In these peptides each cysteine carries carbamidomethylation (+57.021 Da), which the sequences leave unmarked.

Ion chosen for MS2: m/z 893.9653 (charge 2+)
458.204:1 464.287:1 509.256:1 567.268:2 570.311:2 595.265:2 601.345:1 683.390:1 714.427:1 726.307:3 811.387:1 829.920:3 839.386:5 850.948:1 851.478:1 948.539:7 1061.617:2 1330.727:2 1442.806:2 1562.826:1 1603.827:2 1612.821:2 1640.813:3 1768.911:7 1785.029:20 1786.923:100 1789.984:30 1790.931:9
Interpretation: SPCLHMLPHLHFGLK
Certainty: 0.90
Mods: only the fixed ones
Formula: C82H127N23O18S2
Mass error: -0.6 ppm
Bond coverage: 10 of 14
Protein match: Lysine--tRNA ligase (Kars1, Q99MN1)
Peptide ends: one end was not made by the enzyme
Order taken from the database: S1-C3, F12-L14
Annotated peaks: {"b4+": 458.20, "y4+": 464.29, "a5+": 567.27, "b5+": 595.27, "y5+": 601.35, "y6+": 714.43, "b6+": 726.31, "a7+": 811.39, "b7+": 839.39, "y7+": 851.48, "y8+": 948.54, "y9+": 1061.62, "y12+": 1442.81, "a14+": 1612.82, "b14+": 1640.81, "precursor+": 1786.92}

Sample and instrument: This sample is of Mus musculus origin. Protease used: trypsin. What were the spectra measured on? timsTOF Pro. Fragment peaks have been charge-reduced to 1+ wherever their charge could be determined.